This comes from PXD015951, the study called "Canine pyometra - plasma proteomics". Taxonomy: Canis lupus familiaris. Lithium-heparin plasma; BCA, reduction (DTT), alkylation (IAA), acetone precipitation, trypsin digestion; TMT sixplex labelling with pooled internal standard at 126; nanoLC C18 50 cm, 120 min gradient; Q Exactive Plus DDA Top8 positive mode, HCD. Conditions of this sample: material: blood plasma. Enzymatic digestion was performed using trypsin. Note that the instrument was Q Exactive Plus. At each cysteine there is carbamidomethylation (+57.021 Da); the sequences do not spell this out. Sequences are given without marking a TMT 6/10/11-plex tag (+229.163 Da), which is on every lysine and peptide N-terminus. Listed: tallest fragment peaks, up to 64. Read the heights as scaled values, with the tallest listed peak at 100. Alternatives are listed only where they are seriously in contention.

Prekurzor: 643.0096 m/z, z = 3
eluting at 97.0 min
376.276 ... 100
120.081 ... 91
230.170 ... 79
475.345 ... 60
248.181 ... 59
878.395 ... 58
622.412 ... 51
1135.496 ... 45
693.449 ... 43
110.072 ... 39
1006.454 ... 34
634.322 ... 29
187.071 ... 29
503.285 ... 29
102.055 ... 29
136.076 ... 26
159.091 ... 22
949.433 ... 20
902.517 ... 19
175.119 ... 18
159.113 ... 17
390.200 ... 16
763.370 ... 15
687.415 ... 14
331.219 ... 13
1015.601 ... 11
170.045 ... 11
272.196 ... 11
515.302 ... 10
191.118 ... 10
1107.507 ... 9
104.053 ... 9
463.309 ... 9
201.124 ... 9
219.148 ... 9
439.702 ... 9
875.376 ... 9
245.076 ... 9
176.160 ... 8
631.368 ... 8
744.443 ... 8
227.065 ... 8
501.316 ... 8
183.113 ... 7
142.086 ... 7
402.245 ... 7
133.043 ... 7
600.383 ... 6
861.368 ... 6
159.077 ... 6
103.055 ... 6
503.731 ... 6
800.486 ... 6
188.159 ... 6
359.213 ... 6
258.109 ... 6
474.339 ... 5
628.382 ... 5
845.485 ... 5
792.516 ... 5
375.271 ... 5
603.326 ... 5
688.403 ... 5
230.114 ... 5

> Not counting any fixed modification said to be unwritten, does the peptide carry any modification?
No, nothing to report.

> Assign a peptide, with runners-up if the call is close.
CLMEDAGEVAFVK
ID confidence: 99%

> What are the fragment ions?
imm E (102.055), imm M (104.053), imm F (120.081), imm C(cam) (133.043), internal DA-CO (159.077), internal DA (187.071), internal ED-H2O (227.065), intact tag (230.170), internal ED (245.076), internal AGE (258.109), y1 (376.276), b1 (390.200), y2 (475.345), b2 (503.285), y3 (622.412), b3 (634.322), y4 (693.449), b4 (763.370), y5 (792.516), b5 (878.395), b6 (949.433), b7 (1006.454), a8 (1107.507), b8 (1135.496)